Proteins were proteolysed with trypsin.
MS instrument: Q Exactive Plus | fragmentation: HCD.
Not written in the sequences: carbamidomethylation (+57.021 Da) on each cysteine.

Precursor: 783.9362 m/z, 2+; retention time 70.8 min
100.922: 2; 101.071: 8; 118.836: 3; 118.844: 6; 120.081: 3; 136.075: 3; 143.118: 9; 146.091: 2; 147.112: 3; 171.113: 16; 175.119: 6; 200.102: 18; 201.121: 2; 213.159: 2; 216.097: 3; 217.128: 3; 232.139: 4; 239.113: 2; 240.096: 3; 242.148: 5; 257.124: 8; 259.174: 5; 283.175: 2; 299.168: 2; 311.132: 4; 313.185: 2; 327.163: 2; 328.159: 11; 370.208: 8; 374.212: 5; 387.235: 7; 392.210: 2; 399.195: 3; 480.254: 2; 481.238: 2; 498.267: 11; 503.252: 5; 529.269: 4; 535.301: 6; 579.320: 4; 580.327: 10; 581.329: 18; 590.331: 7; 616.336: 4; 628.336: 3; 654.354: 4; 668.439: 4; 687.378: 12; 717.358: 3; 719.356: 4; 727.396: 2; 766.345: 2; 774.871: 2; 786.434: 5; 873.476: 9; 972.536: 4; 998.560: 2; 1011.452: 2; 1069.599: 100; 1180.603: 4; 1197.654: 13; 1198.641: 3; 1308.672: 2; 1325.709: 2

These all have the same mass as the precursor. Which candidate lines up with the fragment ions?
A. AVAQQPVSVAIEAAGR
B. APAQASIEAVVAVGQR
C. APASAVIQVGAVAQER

Select A (AVAQQPVSVAIEAAGR). How many b and y ions match? 17 for A, 1 for B and 3 for C.

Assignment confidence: 0.99
Fragment matches: 101.071 is Q immonium, 143.118 is a2, 171.113 is b2, 175.119 is y1, 200.102 is int AQ, 232.139 is y2, 242.148 is b3, 257.124 is int QQ, 299.168 is int VAQ, 328.159 is int AQQ, 370.208 is b4, 374.212 is y4, 480.254 is b5-H2O, 481.238 is b5-NH3, 498.267 is b5, 503.252 is y5, 535.301 is y11²⁺, 590.331 is y12-H2O²⁺, 616.336 is y6, 654.354 is y13-H2O²⁺, 687.378 is y7, 786.434 is y8, 873.476 is y9, 972.536 is y10, 1069.599 is y11, 1197.654 is y12, 1308.672 is y13-NH3, 1325.709 is y13